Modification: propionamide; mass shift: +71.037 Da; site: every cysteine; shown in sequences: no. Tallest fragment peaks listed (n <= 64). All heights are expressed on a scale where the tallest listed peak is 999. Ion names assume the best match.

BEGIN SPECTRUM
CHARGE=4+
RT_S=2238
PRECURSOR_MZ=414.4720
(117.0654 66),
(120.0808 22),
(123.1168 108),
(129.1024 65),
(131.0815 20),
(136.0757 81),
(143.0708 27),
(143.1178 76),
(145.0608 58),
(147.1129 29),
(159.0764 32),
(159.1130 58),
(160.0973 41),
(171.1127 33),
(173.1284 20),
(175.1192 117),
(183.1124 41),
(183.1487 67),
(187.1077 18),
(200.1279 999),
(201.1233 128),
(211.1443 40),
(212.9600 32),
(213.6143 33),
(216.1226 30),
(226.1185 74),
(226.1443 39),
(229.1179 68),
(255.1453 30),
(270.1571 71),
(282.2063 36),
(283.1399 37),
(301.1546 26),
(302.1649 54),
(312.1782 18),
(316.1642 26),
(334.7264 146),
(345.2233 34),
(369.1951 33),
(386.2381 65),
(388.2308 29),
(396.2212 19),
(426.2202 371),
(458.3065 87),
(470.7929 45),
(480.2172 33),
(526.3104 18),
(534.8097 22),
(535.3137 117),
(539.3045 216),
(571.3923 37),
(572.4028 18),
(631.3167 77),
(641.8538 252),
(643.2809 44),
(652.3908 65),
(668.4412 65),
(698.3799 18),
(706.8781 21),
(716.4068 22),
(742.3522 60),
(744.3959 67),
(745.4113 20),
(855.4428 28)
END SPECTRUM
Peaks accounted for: y1 at 175.1192, y2 at 312.1782, y3 at 369.1951, y4 at 426.2202, y4(2+) at 213.6143, y5 at 539.3045, y5(2+) at 270.1571, y6 at 652.3908, y11(2+) at 641.8538, b2 at 145.0608, b3-H2O at 226.1185, a2 at 117.0654, PDRYV internal at 631.3167, imm. Y at 136.0757
Peptide call: GSVEPDRYVILGGHR 99%
Modifications: none
Molecular formula: C72H115N23O22
Error: +0.1 ppm
Order not shown by the fragments: G1-S2, V3-E4, P5-V9

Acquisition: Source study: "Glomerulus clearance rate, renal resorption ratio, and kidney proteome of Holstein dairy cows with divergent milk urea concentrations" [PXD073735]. The material is from Bos taurus. Recorded for this sample: strain: German Holstein; material: kidney cortex and medulla; medium: total mixed ration, 15% crude protein. enzyme=trypsin. Source instrument: Q Exactive HF.